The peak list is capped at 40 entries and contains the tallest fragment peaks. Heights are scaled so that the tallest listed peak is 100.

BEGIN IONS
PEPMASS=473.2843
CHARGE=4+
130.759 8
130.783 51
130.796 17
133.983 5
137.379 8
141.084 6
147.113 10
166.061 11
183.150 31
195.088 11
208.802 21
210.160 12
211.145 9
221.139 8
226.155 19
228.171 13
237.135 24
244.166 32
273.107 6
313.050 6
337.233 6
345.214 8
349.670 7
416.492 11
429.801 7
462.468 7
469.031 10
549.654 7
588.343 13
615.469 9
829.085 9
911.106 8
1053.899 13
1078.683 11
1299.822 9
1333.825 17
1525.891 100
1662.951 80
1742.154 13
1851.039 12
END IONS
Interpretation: KVHGSLARAGKVRGQTPK - 90%
Formula: C81H144N30O22
Calculated mass: 1889.1071 Da
Protein: Ubiquitin-like FUBI-ribosomal protein eS30 fusion protein (FAU, P62861)
Location: 75-92
Neutral mass: 1889.108 Da
Matched peaks: 147.113 (y1), 195.088 (HG internal), 210.160 (b2-H2O), 211.145 (b2-NH3), 226.155 (y2-H2O), 228.171 (b2), 237.135 (VH internal), 244.166 (y2), 337.233 (a3), 345.214 (y3), 416.492 (y16++++), 469.031 (parent-NH3++++), 549.654 (b16+++), 1525.891 (y15), 1662.951 (y16)

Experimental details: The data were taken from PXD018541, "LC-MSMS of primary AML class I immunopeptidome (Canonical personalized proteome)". Species: Homo sapiens. Sample details: material: leukemic blasts; clinical group: acute myeloid leukemia; extract: MHC class I peptides. Enzyme: none (no digestion step). Measurements were performed with Q Exactive HF as the instrument.